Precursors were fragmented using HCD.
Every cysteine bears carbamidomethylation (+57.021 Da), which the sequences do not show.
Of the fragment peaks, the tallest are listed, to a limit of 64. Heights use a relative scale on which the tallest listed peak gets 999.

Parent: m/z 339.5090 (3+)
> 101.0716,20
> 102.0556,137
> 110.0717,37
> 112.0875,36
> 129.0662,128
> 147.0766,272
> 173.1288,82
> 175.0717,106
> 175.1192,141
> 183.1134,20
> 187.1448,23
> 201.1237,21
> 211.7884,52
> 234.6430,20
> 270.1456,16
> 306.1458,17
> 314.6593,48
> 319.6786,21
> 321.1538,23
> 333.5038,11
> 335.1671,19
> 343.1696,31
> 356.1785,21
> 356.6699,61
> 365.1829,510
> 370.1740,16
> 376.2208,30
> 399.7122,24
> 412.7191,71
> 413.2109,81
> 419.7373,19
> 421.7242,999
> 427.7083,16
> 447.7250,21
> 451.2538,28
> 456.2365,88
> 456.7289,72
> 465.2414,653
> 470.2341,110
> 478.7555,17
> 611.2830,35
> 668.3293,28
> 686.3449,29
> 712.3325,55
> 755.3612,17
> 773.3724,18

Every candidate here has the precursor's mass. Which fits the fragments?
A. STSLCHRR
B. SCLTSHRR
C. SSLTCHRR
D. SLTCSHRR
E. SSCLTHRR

Answer: C
Totals of matched b and y ions: 4 for A, 3 for B, 7 for C, 4 for D and 5 for E.

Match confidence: 95%
Annotated peaks: {"y1": 175.1192, "y3++": 234.6430, "y4++": 314.6593, "y5++": 365.1829, "y6++": 421.7242, "y7++": 465.2414, "b2": 175.0717, "y3-NH3": 451.2538, "y4-NH3": 611.2830, "y4-NH3++": 306.1458, "y5-NH3": 712.3325, "y5-H2O++": 356.1785, "y5-NH3++": 356.6699, "y6-H2O++": 412.7191, "y6-NH3++": 413.2109, "y7-H2O++": 456.2365, "y7-NH3++": 456.7289, "b3-H2O": 270.1456, "a2": 147.0766, "precursor-H2O+++": 333.5038, "SL-CO internal": 173.1288, "SL-H2O internal": 183.1134, "SL internal": 201.1237, "immonium H": 110.0717, "immonium R-NH3": 112.0875}